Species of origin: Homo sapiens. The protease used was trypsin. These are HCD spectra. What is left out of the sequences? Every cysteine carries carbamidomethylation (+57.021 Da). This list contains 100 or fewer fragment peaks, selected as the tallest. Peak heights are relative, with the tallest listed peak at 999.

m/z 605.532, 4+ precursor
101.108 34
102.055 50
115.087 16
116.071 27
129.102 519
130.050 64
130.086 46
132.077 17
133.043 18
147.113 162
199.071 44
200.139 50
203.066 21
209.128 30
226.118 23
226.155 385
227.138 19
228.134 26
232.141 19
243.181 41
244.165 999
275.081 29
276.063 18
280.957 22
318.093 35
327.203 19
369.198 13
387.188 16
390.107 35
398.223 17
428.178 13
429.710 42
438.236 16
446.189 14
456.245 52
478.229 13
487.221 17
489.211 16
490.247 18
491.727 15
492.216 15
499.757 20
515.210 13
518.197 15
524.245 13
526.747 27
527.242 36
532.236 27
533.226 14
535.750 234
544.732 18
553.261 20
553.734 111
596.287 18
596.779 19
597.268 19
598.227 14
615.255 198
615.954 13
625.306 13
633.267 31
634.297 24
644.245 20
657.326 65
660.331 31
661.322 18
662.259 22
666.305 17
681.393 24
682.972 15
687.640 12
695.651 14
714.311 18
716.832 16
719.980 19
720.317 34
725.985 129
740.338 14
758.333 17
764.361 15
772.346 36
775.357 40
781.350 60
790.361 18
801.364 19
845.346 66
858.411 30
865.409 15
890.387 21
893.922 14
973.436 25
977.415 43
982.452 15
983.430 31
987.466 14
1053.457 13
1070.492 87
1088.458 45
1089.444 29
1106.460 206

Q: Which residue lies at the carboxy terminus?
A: Lysine, i.e. K.

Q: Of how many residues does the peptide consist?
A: Its length is 21 residues.

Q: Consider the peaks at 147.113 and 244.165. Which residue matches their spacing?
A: The peaks are 97.052 apart, matching proline (P) with residue mass 97.053.

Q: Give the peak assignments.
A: y1+ 147.113 | y2+ 244.165 | y5+ 633.267 | y7+ 858.411 | y7++ 429.710 | y8+ 987.466 | y11++ 657.326 | b1+ 130.050 | b6+ 662.259 | b7+ 790.361 | b10+ 1106.460 | b10++ 553.734 | b12++ 666.305 | b13++ 716.832 | b13+++ 478.229 | b14++ 781.350 | b16++ 893.922 | b16+++ 596.287 | b17+++ 634.297 | b18+++ 687.640 | b19++ 1088.458 | b19+++ 725.985 | b20+++ 758.333 | y1-H2O+ 129.102 | y1-NH3+ 130.086 | y2-H2O+ 226.155 | y2-NH3+ 227.138 | y5-H2O+ 615.255 | y9-H2O+ 1070.492 | y9-H2O++ 535.750 | b2-H2O+ 199.071 | b6-H2O+ 644.245 | b7-H2O+ 772.346 | b9-H2O+ 973.436 | b9-H2O++ 487.221 | b10-NH3+ 1089.444 | b10-H2O++ 544.732 | a1+ 102.055 | internal SD 203.066 | internal NC 275.081 | internal CD 276.063 | internal SDD 318.093 | internal PKT 327.203 | internal NCD 390.107 | internal SDDK 446.189 | internal PKTE 456.245 | internal PKTEPK 681.393 | imm(K) 101.108 | imm(C(cam)) 133.043

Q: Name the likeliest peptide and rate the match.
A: (+42.01)-SSDDKSKSNDPKTEPKNCDPK (very strong, 99%)

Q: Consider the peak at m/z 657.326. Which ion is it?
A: The peak at m/z 657.326 is assigned to y11++, which represents the last 11 residues (PKTEPKNCDPK), charge 2+.

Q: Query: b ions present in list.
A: b1, b6, b7, b10, b12, b13, b14, b16, b17, b18, b19 and b20.

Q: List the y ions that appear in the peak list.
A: y1, y2, y5, y7, y8 and y11.

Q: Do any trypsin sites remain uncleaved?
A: It contains 4, located after K5, K7, K12 and K16.